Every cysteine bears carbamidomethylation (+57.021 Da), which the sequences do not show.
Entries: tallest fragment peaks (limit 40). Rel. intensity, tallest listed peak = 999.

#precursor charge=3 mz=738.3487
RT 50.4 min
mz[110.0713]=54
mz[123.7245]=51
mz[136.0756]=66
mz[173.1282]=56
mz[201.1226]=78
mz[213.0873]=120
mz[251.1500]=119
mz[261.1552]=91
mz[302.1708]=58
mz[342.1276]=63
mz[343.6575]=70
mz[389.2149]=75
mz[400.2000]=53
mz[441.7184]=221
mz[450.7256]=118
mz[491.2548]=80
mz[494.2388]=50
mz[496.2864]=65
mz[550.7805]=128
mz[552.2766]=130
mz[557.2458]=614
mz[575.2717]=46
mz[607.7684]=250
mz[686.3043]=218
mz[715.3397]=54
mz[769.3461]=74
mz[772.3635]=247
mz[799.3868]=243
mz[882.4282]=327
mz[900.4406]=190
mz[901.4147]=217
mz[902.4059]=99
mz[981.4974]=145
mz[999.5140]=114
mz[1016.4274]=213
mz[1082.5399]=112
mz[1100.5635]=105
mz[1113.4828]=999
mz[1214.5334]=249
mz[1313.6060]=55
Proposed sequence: LHCFQLTVTPDEGYYQGGK, 0.99
Mods: only the fixed ones
Molecular formula: C99H145N25O31S
Backbone bonds with an ion: 13 of 18
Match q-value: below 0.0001
From protein: NEDD8-conjugating enzyme UBE2F (UBE2F, Q969M7)
Position in protein: 62-80
Precursor neutral mass: 2212.024 Da
Order taken from the database: L1-H2, C3-Q5, G17-K19
Assigned peaks: 110.0713 -> imm(H) | 136.0756 -> imm(Y) | 173.1282 -> TV-28 internal | 201.1226 -> TV internal | 213.0873 -> PD internal | 251.1500 -> b2 | 261.1552 -> y3 | 302.1708 -> TVT internal | 342.1276 -> PDE internal | 343.6575 -> b5^2 | 389.2149 -> y4 | 400.2000 -> b6^2 | 441.7184 -> b7-18^2 | 450.7256 -> b7^2 | 491.2548 -> b8-18^2 | 550.7805 -> b9^2 | 552.2766 -> y5 | 557.2458 -> y10^2 | 607.7684 -> y11^2 | 686.3043 -> b5 | 715.3397 -> y6 | 772.3635 -> y7 | 799.3868 -> b6 | 882.4282 -> b7-18 | 900.4406 -> b7 | 901.4147 -> y8 | 981.4974 -> b8-18 | 999.5140 -> b8 | 1016.4274 -> y9 | 1082.5399 -> b9-18 | 1100.5635 -> b9 | 1113.4828 -> y10 | 1214.5334 -> y11 | 1313.6060 -> y12

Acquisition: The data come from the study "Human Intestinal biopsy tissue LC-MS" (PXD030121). The sample analysed here came from Homo sapiens. Conditions of this sample: material: colon biopsy tissue; clinical group: severe ulcerative colitis; treatment: none (no infliximab history). Proteolytic enzyme: trypsin. Data were collected with HCD fragmentation on Orbitrap Exploris 480.